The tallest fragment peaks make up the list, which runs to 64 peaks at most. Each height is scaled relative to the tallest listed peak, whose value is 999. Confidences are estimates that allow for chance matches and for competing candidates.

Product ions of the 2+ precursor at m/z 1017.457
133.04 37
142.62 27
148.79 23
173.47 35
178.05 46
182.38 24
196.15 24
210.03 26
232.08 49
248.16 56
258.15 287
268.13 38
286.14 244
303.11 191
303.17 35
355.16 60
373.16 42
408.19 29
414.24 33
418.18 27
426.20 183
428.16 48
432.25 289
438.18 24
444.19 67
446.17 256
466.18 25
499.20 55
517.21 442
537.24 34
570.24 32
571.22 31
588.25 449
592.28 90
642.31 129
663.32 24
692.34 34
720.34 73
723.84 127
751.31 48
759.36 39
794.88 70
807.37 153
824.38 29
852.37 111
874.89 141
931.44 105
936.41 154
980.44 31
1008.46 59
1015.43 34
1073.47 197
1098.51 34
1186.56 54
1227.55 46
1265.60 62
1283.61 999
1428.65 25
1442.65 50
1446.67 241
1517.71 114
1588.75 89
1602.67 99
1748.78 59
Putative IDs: {"[+57.0215]-DLC[+57.0215]AAYPLHESGAC[+57.0215]PSTK": "75%", "D[+57.0215]LC[+57.0215]AAYPLHESGAC[+57.0215]PSTK": "15%"}
Localization is not certain.
From protein: Serine hydroxymethyltransferase (glyA, A0A2C9CE24)
Neutral mass: 2032.899 Da
Ion assignments, assuming the first: C(cam) immonium (133.04) | int(C[+57.0215]A) (232.08) | y2 (248.16) | a2 (258.15) | b2-H2O (268.13) | b2 (286.14) | int(C[+57.0215]AA) (303.11) | y4-H2O (414.24) | a3 (418.18) | b3-H2O (428.16) | y4 (432.25) | b3 (446.17) | int(C[+57.0215]AAY) (466.18) | b4-H2O (499.20) | b4 (517.21) | y10 2+ (537.24) | b5-H2O (570.24) | b5 (588.25) | y5 (592.28) | y12 2+ (642.31) | y6 (663.32) | y7 (720.34) | y13 2+ (723.84) | b6 (751.31) | y14 2+ (759.36) | y15 2+ (794.88) | y8 (807.37) | y16 2+ (874.89) | y17 2+ (931.44) | y9 (936.41) | p-H2O 2+ (1008.46) | y10 (1073.47) | b9 (1098.51) | y11 (1186.56) | b10 (1227.55) | y12-H2O (1265.60) | y12 (1283.61) | b13 (1442.65) | y13 (1446.67) | y14 (1517.71) | y15 (1588.75) | b14 (1602.67) | y16 (1748.78)

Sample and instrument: Source species: Candidatus Kuenenia stuttgartensis. Recorded for this sample: run type: fraction series; strain: CSTR1; material: cell extract; extract: size exclusion fraction F18 (0.5 mL); fraction: F18. Protein digestion was performed with trypsin. Instrument: Orbitrap Fusion, HCD.